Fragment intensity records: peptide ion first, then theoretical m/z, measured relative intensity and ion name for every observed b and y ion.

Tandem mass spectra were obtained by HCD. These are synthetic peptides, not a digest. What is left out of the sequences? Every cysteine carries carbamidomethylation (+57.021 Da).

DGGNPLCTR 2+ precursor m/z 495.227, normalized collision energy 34
173.056 ... 16 <b2>
175.119 ... 19 <y1>
230.077 ... 11 <b3>
276.167 ... 7 <y2>
323.671 ... 23 <y5²⁺>
344.120 ... 6 <b4>
436.197 ... 21 <y3>
549.281 ... 13 <y4>
646.334 ... 100 <y5>
760.377 ... 6 <y6>
817.398 ... 3 <y7>

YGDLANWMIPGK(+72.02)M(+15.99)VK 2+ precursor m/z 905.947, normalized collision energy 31
147.113 ... 39 <y1>
221.092 ... 8 <b2>
246.181 ... 4 <y2>
336.119 ... 39 <b3>
393.217 ... 11 <y3>
449.203 ... 8 <b4>
520.240 ... 10 <b5>
634.283 ... 3 <b6>
646.331 ... 5 <y10²⁺>
650.354 ... 6 <y5>
709.842 ... 1 <b12²⁺>
738.391 ... 5 <y12²⁺>
747.407 ... 100 <y6>
824.415 ... 2 <y14²⁺>
860.491 ... 31 <y7>
951.403 ... 5 <b8>
991.531 ... 22 <y8>
1177.611 ... 10 <y9>
1291.654 ... 5 <y10>
1362.691 ... 1 <y11>
1418.677 ... 3 <b12>
1590.802 ... 2 <y13>

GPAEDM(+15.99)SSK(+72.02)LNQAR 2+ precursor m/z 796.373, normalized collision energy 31
155.081 ... 73 <b2>
175.119 ... 100 <y1>
226.119 ... 62 <b3>
246.156 ... 10 <y2>
355.161 ... 11 <b4>
374.215 ... 18 <y3>
470.188 ... 15 <b5>
488.258 ... 31 <y4>
488.265 ... 31 <y8²⁺>
496.205 ... 1 <b9²⁺>
601.342 ... 18 <y5>
617.224 ... 7 <b6>
709.317 ... 15 <b13²⁺>
719.336 ... 6 <y12²⁺>
801.458 ... 10 <y6>
888.490 ... 13 <y7>
975.522 ... 15 <y8>
991.404 ... 10 <b9>
1104.488 ... 2 <b10>
1122.557 ... 3 <y9>
1237.584 ... 5 <y10>
1366.627 ... 3 <y11>

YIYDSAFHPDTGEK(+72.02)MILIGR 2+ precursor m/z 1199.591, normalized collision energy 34
175.119 ... 10 <y1>
232.140 ... 8 <y2>
277.155 ... 11 <b2>
345.224 ... 4 <y3>
458.309 ... 4 <y4>
555.245 ... 3 <b4>
571.393 ... 2 <y5>
702.433 ... 3 <y6>
713.314 ... 6 <b6>
769.903 ... 4 <y13²⁺>
878.956 ... 2 <y15²⁺>
902.549 ... 8 <y7>
922.472 ... 3 <y16²⁺>
997.441 ... 9 <b8>
1061.517 ... 2 <y18²⁺>
1088.613 ... 6 <y9>
1189.661 ... 26 <y10>
1304.688 ... 7 <y11>
1401.741 ... 100 <y12>
1538.800 ... 17 <y13>
1685.868 ... 3 <y14>
1756.905 ... 3 <y15>
1827.789 ... 2 <b15>

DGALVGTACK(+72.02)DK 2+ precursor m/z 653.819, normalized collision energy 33
147.113 ... 13 <y1>
173.056 ... 27 <b2>
244.093 ... 100 <b3>
262.140 ... 7 <y2>
357.177 ... 30 <b4>
456.245 ... 2 <b5>
462.256 ... 12 <y3>
851.393 ... 13 <y7>

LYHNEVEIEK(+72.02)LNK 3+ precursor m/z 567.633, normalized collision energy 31
131.081 ... 14 <y2²⁺>
147.113 ... 89 <y1>
261.156 ... 52 <y2>
277.155 ... 5 <b2>
287.682 ... 1 <y4²⁺>
329.153 ... 22 <b5²⁺>
352.203 ... 8 <y5²⁺>
374.240 ... 45 <y3>
378.687 ... 7 <b6²⁺>
408.745 ... 5 <y6²⁺>
443.209 ... 44 <b7²⁺>
473.266 ... 2 <y7²⁺>
499.751 ... 1 <b8²⁺>
528.257 ... 15 <b4>
574.356 ... 100 <y4>
644.343 ... 4 <y10²⁺>
657.299 ... 75 <b5>
703.398 ... 65 <y5>
756.367 ... 39 <b6>
816.483 ... 37 <y6>
885.410 ... 50 <b7>
945.525 ... 22 <y7>
998.494 ... 1 <b8>
1127.537 ... 12 <b9>